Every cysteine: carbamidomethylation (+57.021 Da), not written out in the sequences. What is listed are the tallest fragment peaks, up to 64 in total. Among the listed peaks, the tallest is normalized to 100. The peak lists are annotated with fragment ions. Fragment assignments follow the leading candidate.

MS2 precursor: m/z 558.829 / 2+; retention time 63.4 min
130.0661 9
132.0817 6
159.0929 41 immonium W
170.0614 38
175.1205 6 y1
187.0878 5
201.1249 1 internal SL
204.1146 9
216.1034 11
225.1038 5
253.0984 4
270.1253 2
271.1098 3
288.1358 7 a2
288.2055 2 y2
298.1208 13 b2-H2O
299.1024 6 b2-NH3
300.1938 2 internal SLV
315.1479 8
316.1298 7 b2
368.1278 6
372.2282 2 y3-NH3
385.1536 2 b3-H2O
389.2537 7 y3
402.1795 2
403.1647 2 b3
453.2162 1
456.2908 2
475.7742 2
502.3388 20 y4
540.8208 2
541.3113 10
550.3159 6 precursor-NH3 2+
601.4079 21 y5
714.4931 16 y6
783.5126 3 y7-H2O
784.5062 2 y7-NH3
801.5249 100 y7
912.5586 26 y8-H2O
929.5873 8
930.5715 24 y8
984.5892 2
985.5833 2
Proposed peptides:
#1 WQ(deam)SLVLTIR: confident
Modified residues: deamidation on Q2
Formula: C52H85N13O14
Monoisotopic mass: 1115.6339 Da
Explained intensity: 70%
Backbone bonds with an ion: 8 of 8
Species: Homo sapiens
Order taken from the database: none

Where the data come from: Organism(s): Homo sapiens. Protease: trypsin. The fragments were produced by HCD.